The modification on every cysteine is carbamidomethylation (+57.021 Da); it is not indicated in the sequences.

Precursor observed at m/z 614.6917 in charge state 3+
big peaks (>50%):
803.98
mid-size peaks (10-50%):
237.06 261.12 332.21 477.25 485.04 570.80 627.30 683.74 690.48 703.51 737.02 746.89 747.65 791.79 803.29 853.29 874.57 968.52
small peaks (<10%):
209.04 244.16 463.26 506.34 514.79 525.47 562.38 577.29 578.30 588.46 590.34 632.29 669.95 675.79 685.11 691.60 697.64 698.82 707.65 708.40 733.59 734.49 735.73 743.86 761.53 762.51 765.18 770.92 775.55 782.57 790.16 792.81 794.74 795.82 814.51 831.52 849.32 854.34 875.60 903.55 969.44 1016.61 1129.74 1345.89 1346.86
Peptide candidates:
- HVILVQAIHQIITDNK: 99%
Chemical formula: C83H140N24O23
Calculated mass: 1841.0523 Da
Intensity explained: 53%
Bonds covered: 13 of 15
Stretches of unproven order: T13-D14, N15-K16
Peak labels: [(237.06, "b2"), (244.16, "y2-NH3"), (261.12, "y2"), (332.21, "b3-H2O"), (463.26, "b4"), (477.25, "y4"), (485.04, "y8++"), (506.34, "b9++"), (562.38, "b5"), (570.80, "b10++"), (577.29, "y10++"), (590.34, "y5"), (627.30, "b11++"), (683.74, "b12++"), (690.48, "b6"), (691.60, "b6 iso1"), (703.51, "y6"), (746.89, "y13++"), (761.53, "b7"), (762.51, "b7 iso1"), (782.57, "b14-H2O++"), (791.79, "b14++"), (803.29, "y14++"), (814.51, "y7-NH3"), (831.52, "y7"), (853.29, "y15++"), (874.57, "b8"), (875.60, "b8 iso1"), (968.52, "y8"), (969.44, "y8 iso1")]

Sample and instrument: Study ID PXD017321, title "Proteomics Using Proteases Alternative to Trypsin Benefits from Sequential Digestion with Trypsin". The biological source of the sample is Schizosaccharomyces pombe OY26. The sample: strain: oy26; material: whole cell lysate; extract: in-gel digest with GluC. The peptides come from proteins digested with Glu-C. Acquisition: CID on LTQ Orbitrap Elite. Low-resolution MS/MS; allow 0.5 m/z on fragment masses.